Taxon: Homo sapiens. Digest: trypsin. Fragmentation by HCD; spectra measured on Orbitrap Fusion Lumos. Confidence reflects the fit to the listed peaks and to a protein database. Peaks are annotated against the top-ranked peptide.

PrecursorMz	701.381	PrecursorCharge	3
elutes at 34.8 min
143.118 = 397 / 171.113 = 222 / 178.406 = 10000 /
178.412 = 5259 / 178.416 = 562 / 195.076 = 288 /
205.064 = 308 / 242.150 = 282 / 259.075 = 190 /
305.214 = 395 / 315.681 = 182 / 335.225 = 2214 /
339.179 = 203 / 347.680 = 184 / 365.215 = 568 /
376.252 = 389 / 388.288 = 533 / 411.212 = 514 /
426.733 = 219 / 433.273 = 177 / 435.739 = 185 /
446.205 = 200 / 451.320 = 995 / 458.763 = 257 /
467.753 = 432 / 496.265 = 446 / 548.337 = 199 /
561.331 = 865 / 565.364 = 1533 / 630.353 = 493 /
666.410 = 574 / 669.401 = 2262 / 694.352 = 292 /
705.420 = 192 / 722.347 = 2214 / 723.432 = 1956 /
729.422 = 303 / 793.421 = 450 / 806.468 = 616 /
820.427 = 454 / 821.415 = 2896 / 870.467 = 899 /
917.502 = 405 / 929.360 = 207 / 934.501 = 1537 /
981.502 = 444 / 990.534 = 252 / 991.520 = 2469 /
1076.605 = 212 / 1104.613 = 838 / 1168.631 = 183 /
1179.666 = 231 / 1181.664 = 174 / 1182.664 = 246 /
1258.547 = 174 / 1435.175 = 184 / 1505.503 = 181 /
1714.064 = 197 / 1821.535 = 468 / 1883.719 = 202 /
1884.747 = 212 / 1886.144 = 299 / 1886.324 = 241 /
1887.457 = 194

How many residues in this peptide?
Its length is 14 residues.

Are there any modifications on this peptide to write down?
Yes, it carries a TMTpro tag on the N-terminus, deamidation on Q3, carbamidomethylation on C4, oxidation on M10 and a TMTpro tag on K14.

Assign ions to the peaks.
451.32 y1 +K(+304.21); 565.36 y2 +N; 666.41 y3 +T; 723.43 y4 +G; 870.47 y5 +M(+15.99); 435.74 y5 2+; 1168.63 y8 +GLQ; 376.25 b1 +(+304.21)-A; 433.27 b2 +G; 722.35 b4 +Q(+0.98)C(+57.02); 821.42 b5 +V; 934.50 b6 +I; 991.52 b7 +G; 1104.61 b8 +L; 548.34 y2-NH3; 705.42 y4-H2O; 806.47 y5-CH4SO; 426.73 y5-H2O 2+; 981.50 y6-NH3; 694.35 a4; 793.42 a5; 1076.61 a8; 446.21 internal-GLQM(+15.99); 305.21 cleaved tag

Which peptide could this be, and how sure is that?
1. (+304.21)-AGQ(+0.98)C(+57.02)VIGLQM(+15.99)GTNK(+304.21) [firm, 98%]

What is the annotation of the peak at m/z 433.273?
Ion b2 is the peak at m/z 433.273: the first 2 residues (AG), charge 1+.

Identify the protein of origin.
Calponin-2 (CNN2, Q99439), residues 161 to 174.

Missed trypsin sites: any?
None.

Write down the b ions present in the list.
b1, b2, b4, b5, b6, b7 and b8.